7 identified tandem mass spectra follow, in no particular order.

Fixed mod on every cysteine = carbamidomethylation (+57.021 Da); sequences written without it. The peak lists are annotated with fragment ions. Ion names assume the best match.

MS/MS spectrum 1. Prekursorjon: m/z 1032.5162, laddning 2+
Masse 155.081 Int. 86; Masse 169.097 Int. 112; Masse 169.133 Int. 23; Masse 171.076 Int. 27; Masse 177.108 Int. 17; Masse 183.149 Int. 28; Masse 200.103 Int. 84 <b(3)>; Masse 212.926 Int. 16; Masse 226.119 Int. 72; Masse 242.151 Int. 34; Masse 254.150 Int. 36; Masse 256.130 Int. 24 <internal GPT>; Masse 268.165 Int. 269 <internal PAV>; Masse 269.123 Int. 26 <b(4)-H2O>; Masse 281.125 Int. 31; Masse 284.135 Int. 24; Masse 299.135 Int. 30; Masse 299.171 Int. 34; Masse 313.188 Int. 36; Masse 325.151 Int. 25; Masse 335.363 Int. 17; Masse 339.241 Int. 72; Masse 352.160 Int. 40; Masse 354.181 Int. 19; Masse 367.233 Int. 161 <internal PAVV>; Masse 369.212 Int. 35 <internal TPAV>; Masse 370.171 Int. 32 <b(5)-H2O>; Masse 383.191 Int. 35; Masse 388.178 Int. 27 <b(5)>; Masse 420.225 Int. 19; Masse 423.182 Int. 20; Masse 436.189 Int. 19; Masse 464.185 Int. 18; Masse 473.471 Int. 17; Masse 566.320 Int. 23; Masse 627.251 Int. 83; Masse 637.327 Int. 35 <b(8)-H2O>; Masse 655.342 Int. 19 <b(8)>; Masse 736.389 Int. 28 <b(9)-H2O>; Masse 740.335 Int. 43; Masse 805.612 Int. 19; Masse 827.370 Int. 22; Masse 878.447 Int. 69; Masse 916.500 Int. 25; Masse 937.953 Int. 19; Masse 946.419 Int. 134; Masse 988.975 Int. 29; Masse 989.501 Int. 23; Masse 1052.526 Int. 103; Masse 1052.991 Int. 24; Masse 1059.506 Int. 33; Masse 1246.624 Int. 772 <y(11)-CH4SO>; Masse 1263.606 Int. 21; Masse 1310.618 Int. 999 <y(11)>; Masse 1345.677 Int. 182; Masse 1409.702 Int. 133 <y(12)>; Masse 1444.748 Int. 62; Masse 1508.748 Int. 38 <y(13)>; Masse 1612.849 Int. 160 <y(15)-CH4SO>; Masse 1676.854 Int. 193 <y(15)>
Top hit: AGASTPAVVPWYVM(ox)TSGPTR - high
Modifications: oxidation on M14
Matched intensity: 62%
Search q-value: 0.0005
Neutral mass: 2063.018 Da

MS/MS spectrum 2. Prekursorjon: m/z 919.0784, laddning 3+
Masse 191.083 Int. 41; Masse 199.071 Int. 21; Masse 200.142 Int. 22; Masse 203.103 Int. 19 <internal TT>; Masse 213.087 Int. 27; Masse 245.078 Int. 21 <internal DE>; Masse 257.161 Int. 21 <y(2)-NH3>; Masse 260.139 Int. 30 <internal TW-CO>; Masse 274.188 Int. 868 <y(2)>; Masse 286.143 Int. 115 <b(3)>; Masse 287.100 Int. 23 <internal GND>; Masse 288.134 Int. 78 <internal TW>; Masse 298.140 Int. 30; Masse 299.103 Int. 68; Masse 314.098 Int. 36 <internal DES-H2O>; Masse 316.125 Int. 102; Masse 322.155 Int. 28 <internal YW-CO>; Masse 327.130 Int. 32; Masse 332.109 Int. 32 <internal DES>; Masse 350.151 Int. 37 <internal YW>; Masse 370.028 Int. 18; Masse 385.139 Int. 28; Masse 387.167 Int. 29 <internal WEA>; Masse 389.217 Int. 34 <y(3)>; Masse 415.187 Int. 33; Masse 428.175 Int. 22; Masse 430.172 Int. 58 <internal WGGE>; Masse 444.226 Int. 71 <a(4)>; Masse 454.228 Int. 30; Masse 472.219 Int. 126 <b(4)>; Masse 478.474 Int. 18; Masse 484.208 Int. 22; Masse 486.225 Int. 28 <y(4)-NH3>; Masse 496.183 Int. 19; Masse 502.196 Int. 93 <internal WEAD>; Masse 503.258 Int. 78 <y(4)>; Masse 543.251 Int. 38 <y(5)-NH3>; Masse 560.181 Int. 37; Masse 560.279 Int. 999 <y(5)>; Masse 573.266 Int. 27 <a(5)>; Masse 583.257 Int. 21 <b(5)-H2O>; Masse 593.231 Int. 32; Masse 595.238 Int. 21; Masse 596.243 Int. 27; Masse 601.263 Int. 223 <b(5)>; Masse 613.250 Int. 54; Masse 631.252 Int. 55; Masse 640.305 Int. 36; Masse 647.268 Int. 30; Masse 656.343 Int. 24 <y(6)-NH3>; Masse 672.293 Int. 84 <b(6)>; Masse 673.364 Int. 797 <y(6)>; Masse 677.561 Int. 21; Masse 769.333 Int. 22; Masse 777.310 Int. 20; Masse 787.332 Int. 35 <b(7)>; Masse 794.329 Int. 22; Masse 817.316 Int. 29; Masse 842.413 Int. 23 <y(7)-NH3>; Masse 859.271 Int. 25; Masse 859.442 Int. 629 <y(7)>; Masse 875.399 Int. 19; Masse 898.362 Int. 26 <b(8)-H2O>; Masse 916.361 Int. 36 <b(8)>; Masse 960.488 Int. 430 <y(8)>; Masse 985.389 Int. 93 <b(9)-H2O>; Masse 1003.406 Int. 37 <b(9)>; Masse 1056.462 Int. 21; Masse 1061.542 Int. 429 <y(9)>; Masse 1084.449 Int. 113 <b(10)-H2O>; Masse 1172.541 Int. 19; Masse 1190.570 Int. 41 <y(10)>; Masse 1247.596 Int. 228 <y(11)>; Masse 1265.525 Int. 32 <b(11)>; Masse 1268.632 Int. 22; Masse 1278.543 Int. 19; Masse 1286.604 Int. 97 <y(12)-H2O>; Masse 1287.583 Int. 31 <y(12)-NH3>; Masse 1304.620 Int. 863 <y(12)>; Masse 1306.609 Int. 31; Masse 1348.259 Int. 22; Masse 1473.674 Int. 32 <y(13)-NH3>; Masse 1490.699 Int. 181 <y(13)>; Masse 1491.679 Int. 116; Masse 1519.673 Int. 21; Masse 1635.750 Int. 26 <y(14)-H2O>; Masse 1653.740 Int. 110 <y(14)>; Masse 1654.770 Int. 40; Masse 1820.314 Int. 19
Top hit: ADVWEADESVYWGGETTWLGNDVR - very high
Modifications: none
Matched intensity: 85%
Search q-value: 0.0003
Neutral mass: 2754.213 Da

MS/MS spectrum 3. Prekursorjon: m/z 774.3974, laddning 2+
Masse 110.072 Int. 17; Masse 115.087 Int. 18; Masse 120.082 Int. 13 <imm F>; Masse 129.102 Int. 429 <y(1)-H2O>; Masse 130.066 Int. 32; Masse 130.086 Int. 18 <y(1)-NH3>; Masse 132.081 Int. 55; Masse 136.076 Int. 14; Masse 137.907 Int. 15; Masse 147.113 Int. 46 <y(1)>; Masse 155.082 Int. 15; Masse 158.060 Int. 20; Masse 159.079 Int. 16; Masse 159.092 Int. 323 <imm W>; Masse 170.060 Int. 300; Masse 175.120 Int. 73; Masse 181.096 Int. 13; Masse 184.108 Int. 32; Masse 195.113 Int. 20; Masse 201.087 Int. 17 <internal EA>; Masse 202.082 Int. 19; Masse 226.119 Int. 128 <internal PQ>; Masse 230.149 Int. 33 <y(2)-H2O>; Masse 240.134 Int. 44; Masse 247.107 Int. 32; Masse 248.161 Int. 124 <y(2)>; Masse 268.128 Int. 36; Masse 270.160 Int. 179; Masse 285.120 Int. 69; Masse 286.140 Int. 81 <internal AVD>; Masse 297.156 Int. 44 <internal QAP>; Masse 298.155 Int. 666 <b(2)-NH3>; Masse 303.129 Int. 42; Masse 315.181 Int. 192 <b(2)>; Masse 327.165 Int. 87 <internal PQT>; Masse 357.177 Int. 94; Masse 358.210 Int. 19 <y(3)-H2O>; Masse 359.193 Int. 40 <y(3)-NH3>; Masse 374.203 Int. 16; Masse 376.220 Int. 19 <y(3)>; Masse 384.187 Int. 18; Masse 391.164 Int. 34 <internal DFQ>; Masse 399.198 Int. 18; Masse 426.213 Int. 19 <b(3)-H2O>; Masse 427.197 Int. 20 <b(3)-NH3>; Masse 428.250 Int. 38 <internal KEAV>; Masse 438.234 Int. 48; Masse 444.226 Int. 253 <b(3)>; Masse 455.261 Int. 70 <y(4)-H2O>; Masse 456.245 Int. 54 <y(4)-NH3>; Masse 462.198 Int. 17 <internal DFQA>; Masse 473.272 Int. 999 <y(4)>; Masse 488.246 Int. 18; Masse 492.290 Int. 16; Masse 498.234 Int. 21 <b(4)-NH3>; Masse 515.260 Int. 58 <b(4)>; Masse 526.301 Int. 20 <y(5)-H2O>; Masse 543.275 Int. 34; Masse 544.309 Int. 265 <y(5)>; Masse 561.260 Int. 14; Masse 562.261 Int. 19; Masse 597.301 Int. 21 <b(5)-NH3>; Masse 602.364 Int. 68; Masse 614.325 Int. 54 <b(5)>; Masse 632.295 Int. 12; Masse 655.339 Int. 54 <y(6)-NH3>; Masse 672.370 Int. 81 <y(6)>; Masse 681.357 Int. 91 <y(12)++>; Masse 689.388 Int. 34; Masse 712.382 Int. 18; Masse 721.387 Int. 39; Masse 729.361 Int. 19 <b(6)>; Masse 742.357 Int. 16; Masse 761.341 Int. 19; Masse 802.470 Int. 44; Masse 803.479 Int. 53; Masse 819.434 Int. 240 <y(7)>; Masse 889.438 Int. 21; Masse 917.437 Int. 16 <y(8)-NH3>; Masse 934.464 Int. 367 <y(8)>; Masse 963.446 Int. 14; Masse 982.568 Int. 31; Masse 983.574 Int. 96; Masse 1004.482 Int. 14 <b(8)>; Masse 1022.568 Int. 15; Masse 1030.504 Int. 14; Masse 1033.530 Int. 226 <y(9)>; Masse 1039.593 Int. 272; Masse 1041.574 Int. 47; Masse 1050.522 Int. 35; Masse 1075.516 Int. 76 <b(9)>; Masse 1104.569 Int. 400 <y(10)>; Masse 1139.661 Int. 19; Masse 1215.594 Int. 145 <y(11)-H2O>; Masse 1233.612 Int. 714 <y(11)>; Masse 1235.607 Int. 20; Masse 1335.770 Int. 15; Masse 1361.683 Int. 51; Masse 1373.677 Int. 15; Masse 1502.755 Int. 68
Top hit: WKEAVDFQAPQTK - very high
Modifications: none
Matched intensity: 74%
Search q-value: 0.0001
Neutral mass: 1546.780 Da

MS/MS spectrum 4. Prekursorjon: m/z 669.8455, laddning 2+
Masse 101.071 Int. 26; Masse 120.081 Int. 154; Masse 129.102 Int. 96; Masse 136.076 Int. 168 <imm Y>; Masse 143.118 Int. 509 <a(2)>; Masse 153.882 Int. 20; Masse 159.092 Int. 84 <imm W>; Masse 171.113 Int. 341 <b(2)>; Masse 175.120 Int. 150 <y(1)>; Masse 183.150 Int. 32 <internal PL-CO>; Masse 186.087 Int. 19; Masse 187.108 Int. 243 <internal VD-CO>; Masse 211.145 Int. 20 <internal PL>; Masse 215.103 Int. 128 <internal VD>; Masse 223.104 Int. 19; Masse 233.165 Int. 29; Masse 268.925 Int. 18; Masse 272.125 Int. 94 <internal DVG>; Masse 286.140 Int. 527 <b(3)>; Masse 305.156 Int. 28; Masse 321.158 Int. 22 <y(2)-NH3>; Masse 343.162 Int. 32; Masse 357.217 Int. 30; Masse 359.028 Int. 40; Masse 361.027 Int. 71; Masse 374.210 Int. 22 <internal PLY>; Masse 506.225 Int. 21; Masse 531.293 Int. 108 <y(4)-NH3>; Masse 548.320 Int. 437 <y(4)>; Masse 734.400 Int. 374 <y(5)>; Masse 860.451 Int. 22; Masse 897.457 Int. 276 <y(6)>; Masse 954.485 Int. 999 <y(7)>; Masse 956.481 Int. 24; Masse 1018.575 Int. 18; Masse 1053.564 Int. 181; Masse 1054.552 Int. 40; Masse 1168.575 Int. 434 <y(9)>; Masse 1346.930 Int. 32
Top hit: AVDVGYWPLYR - very high
Modifications: none
Matched intensity: 84%
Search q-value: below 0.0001
Neutral mass: 1337.676 Da

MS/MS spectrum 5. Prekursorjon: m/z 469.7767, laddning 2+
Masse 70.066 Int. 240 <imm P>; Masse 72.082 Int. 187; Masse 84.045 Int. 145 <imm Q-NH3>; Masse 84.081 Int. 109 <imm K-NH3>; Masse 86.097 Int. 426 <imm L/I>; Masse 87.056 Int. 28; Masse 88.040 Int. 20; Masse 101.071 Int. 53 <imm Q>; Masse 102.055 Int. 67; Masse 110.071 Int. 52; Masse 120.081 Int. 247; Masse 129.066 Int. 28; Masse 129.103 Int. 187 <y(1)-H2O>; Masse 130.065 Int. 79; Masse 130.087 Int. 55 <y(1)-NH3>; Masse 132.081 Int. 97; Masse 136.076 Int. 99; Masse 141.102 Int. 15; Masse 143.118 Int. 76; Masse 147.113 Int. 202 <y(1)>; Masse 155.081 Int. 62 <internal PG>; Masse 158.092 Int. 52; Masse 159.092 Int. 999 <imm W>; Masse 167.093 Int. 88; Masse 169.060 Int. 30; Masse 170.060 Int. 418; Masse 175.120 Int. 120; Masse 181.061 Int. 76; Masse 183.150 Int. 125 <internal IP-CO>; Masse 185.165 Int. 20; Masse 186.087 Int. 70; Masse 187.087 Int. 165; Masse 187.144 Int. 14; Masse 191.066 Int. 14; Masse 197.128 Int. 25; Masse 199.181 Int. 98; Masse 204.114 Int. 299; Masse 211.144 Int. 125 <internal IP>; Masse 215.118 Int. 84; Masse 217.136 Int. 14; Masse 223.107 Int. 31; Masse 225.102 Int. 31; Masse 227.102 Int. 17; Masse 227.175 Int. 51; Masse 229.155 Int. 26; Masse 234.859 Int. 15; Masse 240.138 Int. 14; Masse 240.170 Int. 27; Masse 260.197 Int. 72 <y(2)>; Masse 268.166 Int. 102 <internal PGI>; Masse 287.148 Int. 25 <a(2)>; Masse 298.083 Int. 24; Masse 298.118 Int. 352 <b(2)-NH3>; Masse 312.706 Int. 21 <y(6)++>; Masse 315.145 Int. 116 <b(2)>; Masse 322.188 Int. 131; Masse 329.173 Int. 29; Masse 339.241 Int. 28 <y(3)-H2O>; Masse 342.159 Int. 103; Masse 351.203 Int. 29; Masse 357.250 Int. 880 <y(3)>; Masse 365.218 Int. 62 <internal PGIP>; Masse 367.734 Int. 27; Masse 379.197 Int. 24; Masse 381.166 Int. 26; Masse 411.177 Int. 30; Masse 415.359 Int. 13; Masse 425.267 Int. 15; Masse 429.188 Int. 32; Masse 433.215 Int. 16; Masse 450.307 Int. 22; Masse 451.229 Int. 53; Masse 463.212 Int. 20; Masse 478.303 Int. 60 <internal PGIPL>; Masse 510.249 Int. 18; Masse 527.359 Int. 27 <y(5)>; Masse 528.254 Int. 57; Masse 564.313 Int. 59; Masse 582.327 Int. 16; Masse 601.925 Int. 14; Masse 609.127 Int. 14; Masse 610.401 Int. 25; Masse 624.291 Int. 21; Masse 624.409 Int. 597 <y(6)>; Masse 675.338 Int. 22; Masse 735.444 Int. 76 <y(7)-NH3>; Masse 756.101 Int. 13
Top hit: WQPGIPLK - very high
Modifications: none
Matched intensity: 59%
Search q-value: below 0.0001
Neutral mass: 937.539 Da

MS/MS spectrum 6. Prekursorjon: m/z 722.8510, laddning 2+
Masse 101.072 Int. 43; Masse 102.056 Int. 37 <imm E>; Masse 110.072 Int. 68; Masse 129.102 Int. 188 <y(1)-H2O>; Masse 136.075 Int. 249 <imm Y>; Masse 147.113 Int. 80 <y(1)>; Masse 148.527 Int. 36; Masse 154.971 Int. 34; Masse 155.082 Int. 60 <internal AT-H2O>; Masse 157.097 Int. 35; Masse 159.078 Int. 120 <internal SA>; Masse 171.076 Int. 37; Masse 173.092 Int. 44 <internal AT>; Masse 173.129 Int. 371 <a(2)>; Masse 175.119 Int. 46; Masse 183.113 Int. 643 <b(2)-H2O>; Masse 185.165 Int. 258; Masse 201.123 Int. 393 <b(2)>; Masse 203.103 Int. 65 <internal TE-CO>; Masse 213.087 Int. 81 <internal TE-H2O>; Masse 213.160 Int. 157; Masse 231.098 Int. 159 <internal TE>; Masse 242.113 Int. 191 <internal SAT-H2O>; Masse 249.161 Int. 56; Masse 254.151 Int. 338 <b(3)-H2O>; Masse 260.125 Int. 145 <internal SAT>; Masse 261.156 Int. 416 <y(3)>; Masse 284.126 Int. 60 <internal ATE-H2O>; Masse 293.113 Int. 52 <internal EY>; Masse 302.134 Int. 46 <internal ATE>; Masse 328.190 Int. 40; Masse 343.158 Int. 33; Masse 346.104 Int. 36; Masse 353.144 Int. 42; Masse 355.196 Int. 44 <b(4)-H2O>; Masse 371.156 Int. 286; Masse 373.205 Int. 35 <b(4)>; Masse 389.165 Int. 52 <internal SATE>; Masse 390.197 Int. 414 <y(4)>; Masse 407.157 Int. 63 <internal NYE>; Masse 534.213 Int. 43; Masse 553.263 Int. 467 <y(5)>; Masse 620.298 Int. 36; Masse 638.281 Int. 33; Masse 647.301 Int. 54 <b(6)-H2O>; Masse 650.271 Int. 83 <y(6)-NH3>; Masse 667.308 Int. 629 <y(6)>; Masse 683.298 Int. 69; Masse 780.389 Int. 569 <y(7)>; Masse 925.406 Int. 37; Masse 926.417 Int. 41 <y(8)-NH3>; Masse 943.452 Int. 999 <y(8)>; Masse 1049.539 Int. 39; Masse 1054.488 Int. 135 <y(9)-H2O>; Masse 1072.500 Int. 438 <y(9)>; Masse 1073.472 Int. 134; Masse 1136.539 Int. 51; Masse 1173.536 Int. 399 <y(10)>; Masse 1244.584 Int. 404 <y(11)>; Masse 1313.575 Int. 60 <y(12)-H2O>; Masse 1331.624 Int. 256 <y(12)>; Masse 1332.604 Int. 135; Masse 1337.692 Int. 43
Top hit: ISATEYLNYEGGK - very high
Modifications: none
Matched intensity: 83%
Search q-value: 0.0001
Neutral mass: 1443.687 Da

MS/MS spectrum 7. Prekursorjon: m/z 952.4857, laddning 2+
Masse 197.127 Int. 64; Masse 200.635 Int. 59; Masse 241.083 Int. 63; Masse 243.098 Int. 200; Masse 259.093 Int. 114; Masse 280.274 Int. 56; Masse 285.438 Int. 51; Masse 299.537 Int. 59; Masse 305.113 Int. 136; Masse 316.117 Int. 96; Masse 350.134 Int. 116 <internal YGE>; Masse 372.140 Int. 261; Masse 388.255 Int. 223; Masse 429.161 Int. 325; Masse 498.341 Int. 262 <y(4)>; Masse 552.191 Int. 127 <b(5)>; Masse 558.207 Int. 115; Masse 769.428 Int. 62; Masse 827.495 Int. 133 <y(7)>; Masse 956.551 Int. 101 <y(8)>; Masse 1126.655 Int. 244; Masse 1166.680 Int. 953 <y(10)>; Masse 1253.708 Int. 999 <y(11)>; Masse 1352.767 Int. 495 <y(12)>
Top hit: SDYGEVSPLESELPILR - high
Modifications: none
Matched intensity: 60%
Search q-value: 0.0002
Neutral mass: 1902.957 Da

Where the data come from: Sample species: Verticillium dahliae JR2. The study characterises the four velvet proteins of the plant-pathogenic fungus Verticillium dahliae (Vel1, Vel2, Vel3, Vos1) in development, secondary metabolism and tomato infection. For the proteomics part, GFP-tagged velvet proteins were affinity-purified from vegetative mycelium with GFP-Trap beads and compared with free GFP and wild-type controls to find interaction partners. Digest: trypsin. Run on Q Exactive HF. Note that fragments of known charge are reported as if singly charged.